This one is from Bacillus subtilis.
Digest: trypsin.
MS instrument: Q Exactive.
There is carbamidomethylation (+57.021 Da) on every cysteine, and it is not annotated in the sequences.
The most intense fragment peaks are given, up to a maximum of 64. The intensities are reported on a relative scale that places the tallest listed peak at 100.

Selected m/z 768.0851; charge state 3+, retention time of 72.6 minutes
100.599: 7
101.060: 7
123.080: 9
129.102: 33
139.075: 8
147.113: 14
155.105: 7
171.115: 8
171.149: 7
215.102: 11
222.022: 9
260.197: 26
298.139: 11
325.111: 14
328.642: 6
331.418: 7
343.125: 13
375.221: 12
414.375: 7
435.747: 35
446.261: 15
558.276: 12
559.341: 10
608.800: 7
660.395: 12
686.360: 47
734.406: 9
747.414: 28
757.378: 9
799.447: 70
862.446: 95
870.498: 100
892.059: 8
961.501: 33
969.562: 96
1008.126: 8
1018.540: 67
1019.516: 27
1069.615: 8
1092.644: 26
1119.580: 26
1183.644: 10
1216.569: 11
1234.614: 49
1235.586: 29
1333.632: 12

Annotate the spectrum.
[(129.102, "y1-H2O"), (147.113, "y1"), (215.102, "internal-VD"), (260.197, "y2"), (375.221, "y3"), (435.747, "b8^2"), (446.261, "y4"), (559.341, "y5"), (608.800, "y12-H2O^2"), (660.395, "y6"), (686.360, "b6"), (747.414, "y7"), (799.447, "b7"), (862.446, "y8"), (870.498, "b8"), (961.501, "y9"), (969.562, "b9"), (1018.540, "y10"), (1119.580, "y11"), (1183.644, "b11"), (1234.614, "y12")]

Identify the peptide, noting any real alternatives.
KLN[+0.9840]DTLIAVVDTGVDSTLADLK (prob. 0.90)

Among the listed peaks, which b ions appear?
b6, b7, b8, b9 and b11.

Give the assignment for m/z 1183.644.
The signal at m/z 1183.644 is annotated b11: the first 11 residues (KLNDTLIAVVD), charge 1+.

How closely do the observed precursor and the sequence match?
Expected m/z 768.0845; deviation +0.8 ppm.